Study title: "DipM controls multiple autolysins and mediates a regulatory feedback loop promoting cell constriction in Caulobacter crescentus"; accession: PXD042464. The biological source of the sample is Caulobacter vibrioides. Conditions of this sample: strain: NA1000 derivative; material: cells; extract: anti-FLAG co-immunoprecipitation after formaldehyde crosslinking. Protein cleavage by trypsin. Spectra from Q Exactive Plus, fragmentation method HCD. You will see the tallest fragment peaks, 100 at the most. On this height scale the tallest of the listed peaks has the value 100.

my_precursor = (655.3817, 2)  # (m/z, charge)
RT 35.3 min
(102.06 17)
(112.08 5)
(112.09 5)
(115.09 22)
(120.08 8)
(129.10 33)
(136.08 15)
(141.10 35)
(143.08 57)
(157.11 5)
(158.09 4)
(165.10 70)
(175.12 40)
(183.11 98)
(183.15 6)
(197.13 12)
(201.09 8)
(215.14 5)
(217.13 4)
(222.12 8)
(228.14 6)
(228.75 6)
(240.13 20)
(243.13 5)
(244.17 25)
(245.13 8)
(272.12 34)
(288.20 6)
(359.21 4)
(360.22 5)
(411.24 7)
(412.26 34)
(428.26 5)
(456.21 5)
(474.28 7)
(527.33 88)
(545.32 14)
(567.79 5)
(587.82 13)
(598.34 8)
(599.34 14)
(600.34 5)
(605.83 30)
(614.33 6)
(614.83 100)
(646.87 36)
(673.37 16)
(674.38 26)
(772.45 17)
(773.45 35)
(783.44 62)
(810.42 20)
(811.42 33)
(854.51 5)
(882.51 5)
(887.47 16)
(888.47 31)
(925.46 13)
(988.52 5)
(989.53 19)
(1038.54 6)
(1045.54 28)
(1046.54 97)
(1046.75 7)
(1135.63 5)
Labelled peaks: 175.12 is y1 +R, 428.26 is y4 +PVG, 527.33 is y5 +V, 854.51 is y8 +IVD, 783.44 is b7, 882.51 is b8 +V, 157.11 is y1-H2O, 158.09 is y1-NH3, 411.24 is y4-NH3, 646.87 is prec-NH3++, 102.06 is E immonium, 112.09 is R-NH3 immonium
Candidate: RLGEIVDVPVGR
Certainty: 90%
Mods: none; Formula: C57H100N18O17; Precursor error: -1.9 ppm; Matched intensity: 20%; Backbone bonds with an ion: 4 of 11; Source protein: ATP synthase subunit alpha (atpA, B8H5I2); Protein positions: 91-102; Protein's organism: Caulobacter vibrioides; Neutral mass: 1308.749 Da; Order not fixed by the main ion series: R1-E4, I5-D7, P9-G11
Another precursor seems to contribute: AAELNPDWPAPK/2 at m/z 654.83, with 143.08 is b2, 244.17 is y2, 272.12 is b3, 412.26 is y4, 598.34 is y5, 810.42 is y7